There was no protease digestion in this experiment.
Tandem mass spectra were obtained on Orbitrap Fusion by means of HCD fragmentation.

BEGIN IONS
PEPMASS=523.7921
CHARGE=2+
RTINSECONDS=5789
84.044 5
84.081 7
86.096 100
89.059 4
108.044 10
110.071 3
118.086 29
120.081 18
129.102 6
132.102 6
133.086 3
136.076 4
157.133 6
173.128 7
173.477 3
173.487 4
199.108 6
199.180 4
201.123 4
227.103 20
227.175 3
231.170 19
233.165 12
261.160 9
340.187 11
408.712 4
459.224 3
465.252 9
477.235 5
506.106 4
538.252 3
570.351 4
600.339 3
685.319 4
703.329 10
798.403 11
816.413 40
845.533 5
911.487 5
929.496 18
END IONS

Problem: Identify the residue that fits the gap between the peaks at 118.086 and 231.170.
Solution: The spacing of 113.084 matches leucine or isoleucine (L/I), whose residue mass is 113.084.

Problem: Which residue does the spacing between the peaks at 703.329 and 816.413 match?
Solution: For a gap of 113.084, the match is leucine or isoleucine (L/I), with residue mass 113.084.

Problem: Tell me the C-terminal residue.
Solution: It is valine (V).

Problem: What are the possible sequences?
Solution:
#1 FLSEPEILV	0.99

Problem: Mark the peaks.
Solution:
m/z 84.044: imm. E-18
m/z 86.096: imm. L/I
m/z 118.086: y1
m/z 120.081: imm. F
m/z 173.128: LS-28 internal
m/z 199.108: EP-28 internal
m/z 199.180: IL-28 internal
m/z 201.123: LS internal
m/z 227.103: EP internal
m/z 227.175: IL internal
m/z 231.170: y2
m/z 233.165: a2
m/z 261.160: b2
m/z 340.187: PEI internal
m/z 459.224: b4-18
m/z 477.235: b4
m/z 570.351: y5
m/z 685.319: b6-18
m/z 703.329: b6
m/z 798.403: b7-18
m/z 816.413: b7
m/z 911.487: b8-18
m/z 929.496: b8

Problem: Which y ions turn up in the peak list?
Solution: y1, y2 and y5.

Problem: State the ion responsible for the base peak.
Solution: Ion: imm. L/I. m/z: 86.096. Corresponds to the immonium ion of leucine or isoleucine.

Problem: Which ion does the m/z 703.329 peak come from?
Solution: That peak, m/z 703.329, is b6: the first 6 residues (FLSEPE), charge 1+.